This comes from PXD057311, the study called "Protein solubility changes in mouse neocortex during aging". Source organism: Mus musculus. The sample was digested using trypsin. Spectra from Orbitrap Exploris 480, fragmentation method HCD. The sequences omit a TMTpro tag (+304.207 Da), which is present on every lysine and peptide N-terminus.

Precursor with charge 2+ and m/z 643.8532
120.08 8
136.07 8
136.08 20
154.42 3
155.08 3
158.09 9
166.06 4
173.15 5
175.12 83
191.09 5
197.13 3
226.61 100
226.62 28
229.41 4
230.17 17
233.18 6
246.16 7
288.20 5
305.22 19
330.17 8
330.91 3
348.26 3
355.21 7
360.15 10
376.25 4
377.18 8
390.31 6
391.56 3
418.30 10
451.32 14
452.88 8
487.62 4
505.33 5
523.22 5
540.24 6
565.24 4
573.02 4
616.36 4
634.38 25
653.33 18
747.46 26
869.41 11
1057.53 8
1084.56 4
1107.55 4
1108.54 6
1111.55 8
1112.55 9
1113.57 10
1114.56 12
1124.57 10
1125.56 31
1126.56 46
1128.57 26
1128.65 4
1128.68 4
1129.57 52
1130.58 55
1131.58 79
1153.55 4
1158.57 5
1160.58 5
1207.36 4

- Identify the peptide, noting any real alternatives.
  LSEIYSDR 99%

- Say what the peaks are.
  175.12 is y1; 377.18 is y3; 540.24 is y4; 653.33 is y5; 869.41 is y7; 418.30 is b1; 505.33 is b2; 634.38 is b3; 747.46 is b4; 158.09 is y1-NH3; 360.15 is y3-NH3; 523.22 is y4-NH3; 616.36 is b3-H2O; 390.31 is a1; 330.17 is SEI internal; 136.08 is immonium Y; 305.22 is cleaved tag